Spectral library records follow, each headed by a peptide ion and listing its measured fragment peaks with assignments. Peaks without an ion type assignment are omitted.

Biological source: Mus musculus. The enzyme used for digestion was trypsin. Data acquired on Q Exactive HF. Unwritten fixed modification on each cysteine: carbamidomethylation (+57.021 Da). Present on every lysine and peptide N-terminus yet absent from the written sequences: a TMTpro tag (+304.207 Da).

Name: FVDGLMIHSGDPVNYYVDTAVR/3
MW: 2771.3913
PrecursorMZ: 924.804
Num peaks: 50
120.081 3 Imm-F
136.076 6 Imm-Y
158.093 3 y1-NH3
169.134 4 int PV-CO
175.119 17 y1
197.129 3 int PV
223.155 3 int IH-CO
225.098 12 int HS
251.150 7 int IH
257.161 3 y2-NH3
278.113 3 int NY
305.214 5 intact tag
311.171 8 int PVN
345.225 3 y3
397.146 22 int HSGD
424.288 5 a1
441.177 3 int NYY
446.272 51 y4
452.283 17 b1
474.234 3 int PVNY
551.352 9 b2
561.299 6 y5
609.338 5 b8 2+
637.299 3 int PVNYY
652.855 3 b9 2+
660.368 5 y6
666.379 26 b3
723.400 41 b4
738.878 16 b11 2+
808.490 16 a5
823.431 11 y7
836.484 69 b5
846.903 4 y15 2+
893.961 5 b14 2+
939.530 7 a6
967.525 66 b6
986.495 9 y8
1052.614 4 a7
1080.609 26 b7
1083.512 4 y9-NH3
1100.537 16 y9
1199.605 5 y10
1278.647 4 y11-H2O
1279.638 5 y11-NH3
1296.659 100 y11
1411.683 5 y12
1468.707 13 y13
1555.739 24 y14
1692.801 11 y15
1805.886 3 y16
Estimated probability: 0.99

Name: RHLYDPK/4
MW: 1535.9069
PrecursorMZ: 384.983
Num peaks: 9
136.076 45 Imm-Y
274.690 11 y2 2+
291.177 8 b2-NH3 2+
299.691 14 b2 2+
305.214 100 intact tag
356.232 14 b3 2+
451.320 91 y1
495.278 22 b5 2+
548.373 13 y2
Estimated probability: 0.85
Could also be: HRLYDPK - 0.05

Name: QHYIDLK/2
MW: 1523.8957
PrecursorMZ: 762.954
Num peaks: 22
273.134 8 int HY-CO
301.129 16 int HY
305.214 64 intact tag
405.277 28 a1
414.213 5 int HYI
433.273 100 b1
451.320 75 y1
529.240 16 int HYID
542.337 34 a2
564.404 66 y2
570.332 75 b2
661.421 14 y3-H2O
679.431 48 y3
705.400 40 a3
733.395 70 b3
792.515 36 y4
818.486 10 a4
846.479 34 b4
955.579 34 y5
961.506 80 b5
1074.586 18 b6
1092.641 26 y6
Estimated probability: 0.99

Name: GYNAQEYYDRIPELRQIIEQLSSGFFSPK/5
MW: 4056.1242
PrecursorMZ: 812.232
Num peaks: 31
120.081 100 Imm-F
136.076 10 Imm-Y
207.113 5 int FS-CO
235.108 6 int FS
258.108 3 int QE
274.690 44 y2 2+
305.214 12 intact tag
318.206 7 y3 2+
451.320 65 y1
548.373 96 y2
635.405 31 y3
639.343 6 b3
710.379 4 b4
782.474 8 y4
782.871 3 b10 2+
843.115 3 b18 3+
886.128 14 b19 3+
928.814 15 b20 3+
929.149 28 b20 3+ M+1
952.460 5 b13 2+
952.963 7 b13 2+ M+1
966.510 4 b21 3+
966.844 10 b21 3+ M+1
967.478 3 b6
995.524 3 b22 3+
995.854 9 b22 3+ M+1
1024.533 3 b23 3+
1043.537 22 b24 3+
1092.559 6 b25 3+
1092.895 19 b25 3+ M+1
1408.637 4 b9
Estimated probability: 0.99